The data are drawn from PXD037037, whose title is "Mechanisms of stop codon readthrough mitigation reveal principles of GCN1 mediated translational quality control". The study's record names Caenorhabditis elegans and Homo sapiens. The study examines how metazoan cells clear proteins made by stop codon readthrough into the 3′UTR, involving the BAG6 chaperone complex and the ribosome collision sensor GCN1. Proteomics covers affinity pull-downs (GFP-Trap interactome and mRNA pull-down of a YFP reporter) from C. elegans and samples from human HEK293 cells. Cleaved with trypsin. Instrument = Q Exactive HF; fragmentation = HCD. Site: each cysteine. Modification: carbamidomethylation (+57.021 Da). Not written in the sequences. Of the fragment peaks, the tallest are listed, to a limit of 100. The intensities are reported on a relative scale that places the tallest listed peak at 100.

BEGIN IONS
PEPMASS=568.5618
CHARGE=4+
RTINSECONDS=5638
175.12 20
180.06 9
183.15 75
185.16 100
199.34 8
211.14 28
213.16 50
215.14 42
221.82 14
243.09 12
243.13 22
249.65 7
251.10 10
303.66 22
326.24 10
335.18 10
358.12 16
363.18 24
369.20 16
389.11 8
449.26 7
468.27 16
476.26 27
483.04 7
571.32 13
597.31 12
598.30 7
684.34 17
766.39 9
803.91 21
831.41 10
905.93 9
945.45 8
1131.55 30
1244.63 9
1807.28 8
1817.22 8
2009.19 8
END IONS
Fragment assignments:
  175.12 y1
  369.20 y3
  468.27 y4
  597.31 y5
  684.34 y6
  831.41 y7
  945.45 y8
  1131.55 y10
  1244.63 y11
  803.91 y15++
  213.16 b2
  326.24 b3
  185.16 a2
  183.15 internal PI-CO
  211.14 internal PI
  215.14 internal LE-CO
  243.13 internal LE
  363.18 internal PGAH
  476.26 internal PGAHI
Leading candidate: LVLEPIPGAHISVNFSEVGHR
Estimated confidence: 99%
Could also be: n/a
Molecular formula: C103H163N29O29
Mass error: +0.4 ppm
Explained intensity: 74%
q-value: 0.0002
From protein: Ras-associating and dilute domain-containing protein (RADIL, Q96JH8)
Species: Homo sapiens
Neutral mass: 2270.218 Da